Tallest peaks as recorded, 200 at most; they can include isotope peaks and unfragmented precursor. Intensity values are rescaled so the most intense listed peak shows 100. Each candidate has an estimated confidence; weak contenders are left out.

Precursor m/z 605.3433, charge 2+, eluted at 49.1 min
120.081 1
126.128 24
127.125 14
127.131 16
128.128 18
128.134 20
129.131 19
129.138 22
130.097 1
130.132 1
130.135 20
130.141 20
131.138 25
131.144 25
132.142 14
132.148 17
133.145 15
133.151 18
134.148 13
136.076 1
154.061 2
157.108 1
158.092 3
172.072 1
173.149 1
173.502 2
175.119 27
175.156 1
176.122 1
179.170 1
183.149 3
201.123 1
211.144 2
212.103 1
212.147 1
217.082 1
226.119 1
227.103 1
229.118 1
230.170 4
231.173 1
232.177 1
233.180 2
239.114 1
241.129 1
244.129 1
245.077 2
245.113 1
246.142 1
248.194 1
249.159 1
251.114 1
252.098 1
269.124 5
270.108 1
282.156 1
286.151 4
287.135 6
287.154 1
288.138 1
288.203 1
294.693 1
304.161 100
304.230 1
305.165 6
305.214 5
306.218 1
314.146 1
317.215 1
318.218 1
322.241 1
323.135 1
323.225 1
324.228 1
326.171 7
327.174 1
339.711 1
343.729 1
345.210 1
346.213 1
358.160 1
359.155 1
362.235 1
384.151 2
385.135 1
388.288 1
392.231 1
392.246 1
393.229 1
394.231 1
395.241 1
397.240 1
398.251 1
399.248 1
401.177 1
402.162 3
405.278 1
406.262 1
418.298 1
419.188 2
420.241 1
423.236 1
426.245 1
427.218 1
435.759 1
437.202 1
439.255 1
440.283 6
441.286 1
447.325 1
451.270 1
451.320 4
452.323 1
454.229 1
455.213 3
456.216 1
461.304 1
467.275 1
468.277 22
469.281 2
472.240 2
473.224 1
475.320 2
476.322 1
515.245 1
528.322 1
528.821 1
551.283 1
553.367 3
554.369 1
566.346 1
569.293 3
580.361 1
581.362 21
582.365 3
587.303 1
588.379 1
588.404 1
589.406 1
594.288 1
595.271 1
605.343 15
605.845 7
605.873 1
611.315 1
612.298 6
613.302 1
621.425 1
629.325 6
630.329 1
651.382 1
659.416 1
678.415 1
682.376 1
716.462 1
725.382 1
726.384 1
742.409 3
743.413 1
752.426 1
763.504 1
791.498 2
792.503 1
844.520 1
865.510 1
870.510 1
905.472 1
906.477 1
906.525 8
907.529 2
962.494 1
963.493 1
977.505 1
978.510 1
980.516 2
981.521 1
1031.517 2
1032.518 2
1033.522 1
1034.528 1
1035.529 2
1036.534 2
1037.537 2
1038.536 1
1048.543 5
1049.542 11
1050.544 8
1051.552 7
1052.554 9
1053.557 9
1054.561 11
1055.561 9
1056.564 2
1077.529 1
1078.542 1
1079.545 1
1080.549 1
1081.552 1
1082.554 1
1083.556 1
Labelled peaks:
- 175.119: y1
- 304.161: y2
- 419.188: y3
- 629.325: y5
- 742.409: y6
- 468.277: b1
- 581.362: b2
- 678.415: b3
- 791.498: b4
- 906.525: b5
- 157.108: y1-H2O
- 158.092: y1-NH3
- 286.151: y2-H2O
- 287.135: y2-NH3
- 401.177: y3-H2O
- 402.162: y3-NH3
- 515.245: y4-NH3
- 611.315: y5-H2O
- 612.298: y5-NH3
- 725.382: y6-NH3
- 440.283: a1
- 553.367: a2
- 763.504: a4
- 605.343: p(2+)
- 183.149: internal LP-CO
- 201.123: internal LD-CO
- 211.144: internal LP
- 217.082: internal DE-CO
- 229.118: internal LD
- 245.077: internal DE
- 324.228: internal LPL
- 326.171: internal PLD
- 358.160: internal LDE
- 439.255: internal LPLD
- 455.213: internal PLDE
- 136.076: imm(Y)
- 305.214: tag ion
- 126.128: reporter ion
- 127.125: reporter ion
- 127.131: reporter ion
- 128.128: reporter ion
- 128.134: reporter ion
- 129.131: reporter ion
- 129.138: reporter ion
- 130.132: reporter ion
- 130.135: reporter ion
- 130.141: reporter ion
- 131.138: reporter ion
- 131.144: reporter ion
- 132.142: reporter ion
- 132.148: reporter ion
- 133.145: reporter ion
- 133.151: reporter ion
- 134.148: reporter ion
- 176.122: y1 M+1
- 212.147: internal LP M+1
- 287.154: y2-H2O M+1
- 288.138: y2-NH3 M+1
- 305.165: y2 M+1
- 306.218: tag ion M+1
- 327.174: internal PLD M+1
- 441.286: a1 M+1
- 456.216: internal PLDE M+1
- 469.281: b1 M+1
- 554.369: a2 M+1
- 582.365: b2 M+1
- 605.845: p(2+) M+1
- 613.302: y5-NH3 M+1
- 630.329: y5 M+1
- 726.384: y6-NH3 M+1
- 743.413: y6 M+1
- 792.503: b4 M+1
- 907.529: b5 M+1
Ranking: {"(tmtpro)-YLPLDER": 0.95}
Chemical formula: C49[13C]7H89N11[15N]2O16
Calculated mass: 1208.6726 Da
Precursor mass error: -0.4 ppm
Share of listed intensity explained: 78%
Bonds covered: 6 of 6
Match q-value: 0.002
Species: Rattus norvegicus
Neutral mass: 1208.672 Da
Likely also present: (tmtpro)-GLLQQVPNAHK(tmtpro), 3+, precursor 605.04. Ions: y1 451.320, b2 475.320, y2 588.379, b3 588.404, y3 659.416, b4 716.462, b5 844.520, y5 870.510

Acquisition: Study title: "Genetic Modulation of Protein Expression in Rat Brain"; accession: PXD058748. Organism of origin: Rattus norvegicus. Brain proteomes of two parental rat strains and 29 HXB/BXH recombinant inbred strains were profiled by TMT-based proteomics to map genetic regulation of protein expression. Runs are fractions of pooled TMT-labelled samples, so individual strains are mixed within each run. The peptides come from proteins digested with trypsin. Acquisition: HCD on Orbitrap Fusion.